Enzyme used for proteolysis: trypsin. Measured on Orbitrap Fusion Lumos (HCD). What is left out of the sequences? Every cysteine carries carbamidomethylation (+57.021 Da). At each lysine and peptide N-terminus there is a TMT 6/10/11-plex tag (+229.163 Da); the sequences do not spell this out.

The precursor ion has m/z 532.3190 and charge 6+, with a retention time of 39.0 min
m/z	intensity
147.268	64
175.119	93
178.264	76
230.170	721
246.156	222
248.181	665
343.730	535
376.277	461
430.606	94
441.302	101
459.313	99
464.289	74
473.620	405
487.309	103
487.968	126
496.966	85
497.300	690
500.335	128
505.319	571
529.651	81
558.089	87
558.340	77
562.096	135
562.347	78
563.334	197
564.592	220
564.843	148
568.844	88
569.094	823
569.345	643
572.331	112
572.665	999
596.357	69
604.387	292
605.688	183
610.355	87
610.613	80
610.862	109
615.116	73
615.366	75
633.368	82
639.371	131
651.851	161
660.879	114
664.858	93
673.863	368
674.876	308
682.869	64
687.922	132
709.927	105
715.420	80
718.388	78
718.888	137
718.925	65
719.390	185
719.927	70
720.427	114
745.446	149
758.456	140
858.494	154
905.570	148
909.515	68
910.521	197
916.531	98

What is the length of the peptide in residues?
18 residues long.

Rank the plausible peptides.
#1 KESKEEAPEVTKPSQVEK, probability 0.99

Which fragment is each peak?
376.277: y1, 505.319: y2, 604.387: y3, 916.531: y6, 687.922: y8²⁺, 430.606: b5³⁺, 709.927: b6²⁺, 473.620: b6³⁺, 745.446: b7²⁺, 497.300: b7³⁺, 529.651: b8³⁺, 858.494: b9²⁺, 572.665: b9³⁺, 605.688: b10³⁺, 639.371: b11³⁺, 758.456: b12³⁺, 487.309: y2-H2O, 715.420: y4-NH3, 230.170: cleaved tag